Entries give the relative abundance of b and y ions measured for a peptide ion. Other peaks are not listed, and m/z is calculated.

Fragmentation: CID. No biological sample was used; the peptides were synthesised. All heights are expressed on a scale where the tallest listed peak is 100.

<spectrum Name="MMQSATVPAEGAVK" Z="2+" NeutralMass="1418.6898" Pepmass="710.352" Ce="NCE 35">
<productMz>246.181 263.088 317.218 336.190 374.240 391.147 436.248 478.179 503.282 515.282 549.216 574.320 579.312 644.832 650.264 671.372 749.332 770.441 846.385 871.488 917.422 942.525 1029.557 1046.464 1103.486 1157.616 1174.523 1273.592 1288.657</productMz>
<abundance>1 1 1 1 3 10 1 4 2 1 22 1 20 4 12 100 20 30 1 78 1 11 22 1 1 4 2 4 1</abundance>
<assignment>"y(2)" "b(2)" "y(3)" "y(7)++" "y(4)" "b(3)" "y(9)++" "b(4)" "y(5)" "y(11)++" "b(5)" "y(6)" "y(12)++" "y(13)++" "b(6)" "y(7)" "b(7)" "y(8)" "b(8)" "y(9)" "b(9)" "y(10)" "y(11)" "b(10)" "b(11)" "y(12)" "b(12)" "b(13)" "y(13)"</assignment>
</spectrum>

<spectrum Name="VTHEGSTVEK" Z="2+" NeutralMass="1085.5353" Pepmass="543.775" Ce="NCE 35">
<productMz>201.123 276.155 338.182 356.667 375.187 375.224 443.717 467.225 494.241 620.325 749.368 811.394 886.427 940.437</productMz>
<abundance>6 5 8 1 2 2 100 21 24 28 24 4 13 4</abundance>
<assignment>"b(2)" "y(2)" "b(3)" "b(7)++" "y(7)++" "y(3)" "y(8)++" "b(4)" "y(9)++" "y(6)" "y(7)" "b(8)" "y(8)" "b(9)"</assignment>
</spectrum>

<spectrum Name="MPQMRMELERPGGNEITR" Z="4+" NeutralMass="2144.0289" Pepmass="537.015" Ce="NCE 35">
<productMz>175.119 195.129 229.101 276.167 316.672 322.654 357.159 373.693 388.174 389.251 414.558 422.220 434.875 452.696 457.572 467.226 486.233 488.200 500.270 509.238 543.255 564.791 573.759 586.269 596.966 621.333 632.336 644.301 672.003 685.855 689.358 700.336 746.379 751.375 757.357 775.341 814.379 829.426 843.432 878.900 904.384 935.442 999.533 1017.468</productMz>
<abundance>3 1 6 8 1 7 7 1 3 19 4 6 3 9 1 1 3 5 71 8 4 18 3 22 100 38 3 15 23 12 3 3 1 19 3 2 7 1 7 7 2 3 1 1</abundance>
<assignment>"y(1)" "y(3)++" "b(2)" "y(2)" "y(5)++" "b(5)++" "b(3)" "y(7)++" "b(6)++" "y(3)" "y(11)+++" "y(8)++" "b(10)+++" "b(7)++" "y(12)+++" "b(11)+++" "b(12)+++" "b(4)" "y(9)++" "b(8)++" "b(14)+++" "y(10)++" "b(9)++" "b(15)+++" "y(15)+++" "y(11)++" "y(5)" "b(5)" "y(17)+++" "y(12)++" "y(6)" "b(11)++" "y(7)" "y(13)++" "b(13)++" "b(6)" "b(14)++" "y(14)++" "y(8)" "b(15)++" "b(7)" "b(16)++" "y(9)" "b(8)"</assignment>
</spectrum>

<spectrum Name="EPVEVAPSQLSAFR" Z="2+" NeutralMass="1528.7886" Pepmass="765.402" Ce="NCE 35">
<productMz>227.103 322.187 326.171 393.224 453.246 455.214 480.257 488.764 538.298 554.282 593.341 602.820 625.319 652.354 700.880 721.399 722.372 808.431 809.404 905.484 937.463 976.521 1050.547 1075.589 1137.579 1204.632 1208.616 1303.700 1355.684</productMz>
<abundance>1 1 1 2 2 1 6 1 1 4 7 2 10 2 1 3 1 2 1 100 1 61 1 11 1 3 1 1 1</abundance>
<assignment>"b(2)" "y(2)" "b(3)" "y(3)" "y(8)++" "b(4)" "y(4)" "y(9)++" "y(10)++" "b(5)" "y(5)" "y(11)++" "b(6)" "y(12)++" "y(13)++" "y(6)" "b(7)" "y(7)" "b(8)" "y(8)" "b(9)" "y(9)" "b(10)" "y(10)" "b(11)" "y(11)" "b(12)" "y(12)" "b(13)"</assignment>
</spectrum>

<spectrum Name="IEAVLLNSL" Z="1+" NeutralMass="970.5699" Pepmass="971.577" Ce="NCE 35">
<productMz>314.171 333.177 413.239 446.261 526.324 559.345 639.408 658.413 729.451 753.451 840.483 858.493</productMz>
<abundance>7 2 21 6 80 35 100 13 14 49 81 2</abundance>
<assignment>"b(3)" "y(3)" "b(4)" "y(4)" "b(5)" "y(5)" "b(6)" "y(6)" "y(7)" "b(7)" "b(8)" "y(8)"</assignment>
</spectrum>

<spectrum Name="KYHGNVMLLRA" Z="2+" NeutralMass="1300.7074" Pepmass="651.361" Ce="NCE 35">
<productMz>246.156 292.166 302.186 350.182 359.240 415.703 429.224 437.252 472.245 472.324 486.246 505.782 528.787 587.313 600.289 603.365 606.837 699.357 702.433 816.476 830.398 873.497 943.482 1010.556 1056.566 1173.620 1212.667</productMz>
<abundance>4 14 1 1 6 1 10 1 11 11 4 100 4 49 4 24 62 6 11 17 5 75 3 60 6 50 1</abundance>
<assignment>"y(2)" "b(2)" "y(5)++" "b(6)++" "y(3)" "b(7)++" "b(3)" "y(8)++" "b(8)++" "y(4)" "b(4)" "y(9)++" "b(9)++" "y(10)++" "b(5)" "y(5)" "b(10)++" "b(6)" "y(6)" "y(7)" "b(7)" "y(8)" "b(8)" "y(9)" "b(9)" "y(10)" "b(10)"</assignment>
</spectrum>

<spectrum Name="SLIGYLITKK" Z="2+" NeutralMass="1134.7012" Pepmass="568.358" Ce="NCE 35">
<productMz>201.123 275.208 301.715 314.207 371.229 376.255 383.247 411.758 468.300 489.340 495.305 524.842 534.292 602.424 647.376 760.460 765.487 822.508 861.508 935.592 989.603</productMz>
<abundance>14 3 1 4 2 9 3 6 100 13 3 9 5 13 5 3 15 77 2 38 5</abundance>
<assignment>"b(2)" "y(2)" "y(5)++" "b(3)" "b(4)" "y(3)" "y(6)++" "y(7)++" "y(8)++" "y(4)" "b(9)++" "y(9)++" "b(5)" "y(5)" "b(6)" "b(7)" "y(6)" "y(7)" "b(8)" "y(8)" "b(9)"</assignment>
</spectrum>

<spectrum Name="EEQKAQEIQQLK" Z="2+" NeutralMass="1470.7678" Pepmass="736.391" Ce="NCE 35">
<productMz>259.092 260.197 379.724 387.151 388.255 422.196 478.738 479.272 515.246 516.314 542.767 543.319 586.283 606.796 607.349 629.398 663.338 671.870 714.342 758.441 843.384 886.499 956.468 957.536 1084.527 1085.631 1212.585 1213.690 1325.670 1342.733</productMz>
<abundance>1 5 1 4 9 2 1 2 4 21 2 16 9 5 29 30 15 15 8 30 8 45 10 100 8 24 6 6 9 1</abundance>
<assignment>"b(2)" "y(2)" "y(6)++" "b(3)" "y(3)" "b(7)++" "b(8)++" "y(8)++" "b(4)" "y(4)" "b(9)++" "y(9)++" "b(5)" "b(10)++" "y(10)++" "y(5)" "b(11)++" "y(11)++" "b(6)" "y(6)" "b(7)" "y(7)" "b(8)" "y(8)" "b(9)" "y(9)" "b(10)" "y(10)" "b(11)" "y(11)"</assignment>
</spectrum>

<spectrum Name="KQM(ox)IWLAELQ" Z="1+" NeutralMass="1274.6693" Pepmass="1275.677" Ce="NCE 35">
<productMz>389.203 404.196 460.240 517.280 573.324 703.360 759.404 816.444 872.488 887.481 1016.523 1019.523 1129.607 1147.582</productMz>
<abundance>1 1 1 3 1 6 4 15 1 17 35 1 100 4</abundance>
<assignment>"y(3)" "b(3)" "y(4)" "b(4)" "y(5)" "b(5)" "y(6)" "b(6)" "y(7)" "b(7)" "b(8)" "y(8)" "b(9)" "y(9)"</assignment>
</spectrum>

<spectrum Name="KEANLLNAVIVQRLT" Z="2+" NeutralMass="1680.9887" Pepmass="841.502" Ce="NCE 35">
<productMz>258.145 329.182 389.251 392.222 443.225 450.287 477.274 507.309 517.309 533.816 556.309 583.351 616.378 620.393 647.380 669.393 677.414 725.430 729.462 777.454 781.972 783.436 828.530 854.473 899.567 953.541 1013.610 1066.625 1126.694 1165.694 1239.778 1293.753 1353.821 1424.858 1449.854 1553.901 1562.938</productMz>
<abundance>1 3 11 1 3 1 1 1 29 1 11 1 67 1 1 24 1 28 71 2 90 14 42 8 43 28 100 33 77 21 18 9 14 24 1 12 1</abundance>
<assignment>"b(2)" "b(3)" "y(3)" "b(7)++" "b(4)" "y(8)++" "b(9)++" "y(9)++" "y(4)" "b(10)++" "b(5)" "b(11)++" "y(5)" "y(11)++" "b(12)++" "b(6)" "y(12)++" "b(13)++" "y(6)" "y(14)++" "b(14)++" "b(7)" "y(7)" "b(8)" "y(8)" "b(9)" "y(9)" "b(10)" "y(10)" "b(11)" "y(11)" "b(12)" "y(12)" "y(13)" "b(13)" "y(14)" "b(14)"</assignment>
</spectrum>

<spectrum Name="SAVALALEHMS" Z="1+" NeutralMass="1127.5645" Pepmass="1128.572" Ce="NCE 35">
<productMz>374.149 442.266 503.192 513.303 616.276 626.387 687.313 755.430 800.397 871.434 892.489 970.503 1023.529 1041.540</productMz>
<abundance>3 2 3 6 5 5 5 12 5 7 56 3 100 4</abundance>
<assignment>"y(3)" "b(5)" "y(4)" "b(6)" "y(5)" "b(7)" "y(6)" "b(8)" "y(7)" "y(8)" "b(9)" "y(9)" "b(10)" "y(10)"</assignment>
</spectrum>